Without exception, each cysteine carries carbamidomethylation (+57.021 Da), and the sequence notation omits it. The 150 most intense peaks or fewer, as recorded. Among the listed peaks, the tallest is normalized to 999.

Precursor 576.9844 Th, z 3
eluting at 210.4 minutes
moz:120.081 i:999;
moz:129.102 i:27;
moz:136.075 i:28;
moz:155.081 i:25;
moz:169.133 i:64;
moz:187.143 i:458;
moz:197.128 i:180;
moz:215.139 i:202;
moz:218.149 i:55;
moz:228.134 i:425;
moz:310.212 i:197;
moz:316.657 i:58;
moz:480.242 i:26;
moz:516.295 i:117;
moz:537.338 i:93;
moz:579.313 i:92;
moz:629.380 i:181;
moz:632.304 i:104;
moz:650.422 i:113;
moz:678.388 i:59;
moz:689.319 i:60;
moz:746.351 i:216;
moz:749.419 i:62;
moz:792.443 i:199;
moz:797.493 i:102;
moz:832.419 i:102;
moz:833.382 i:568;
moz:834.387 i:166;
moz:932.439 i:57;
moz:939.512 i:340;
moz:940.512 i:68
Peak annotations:
y6: 632.304
y6^2: 316.657
y7 +G: 689.319
y8 +G: 746.351
y9 +S: 833.382
y10 +V: 932.439
b2 +LN: 228.134
b5 +IPV: 537.338
b6 +I: 650.422
b7 +F: 797.493
y1-18: 129.102
GP internal: 155.081
PV-28 internal: 169.133
PV internal: 197.128
IPV internal: 310.212
imm(F): 120.081
y9 isotope: 834.387
Putative IDs:
  LNIPVIFVSGGPMEAGK (prob. 99%)
PTMs: none
Elemental formula: C79H129N19O22S
Theoretical neutral mass: 1727.9280 Da
Mass error: +1.9 ppm
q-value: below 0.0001
Protein: Dihydroxy-acid dehydratase (ilvD, Q88CQ2)
Taxon: Pseudomonas putida
Order not fixed by the main ion series: L1-N2, I3-V5, P12-K17
Likely interfering peptide: KQYPDSLFAVVFDAK (3+), giving y2 218.149, y4 480.242, y5 579.313, y7 749.419, b7 832.419

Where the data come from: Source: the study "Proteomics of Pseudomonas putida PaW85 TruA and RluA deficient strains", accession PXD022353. The sample is from Pseudomonas putida KT2440. Sample conditions: strain: PaW85 (KT2440 isogenic); material: whole cells; genotype: truA deletion; medium: M9 glucose + casamino acids; time: mid-log phase. Protease for the digest: trypsin. Mass spectrometer: LTQ Orbitrap XL.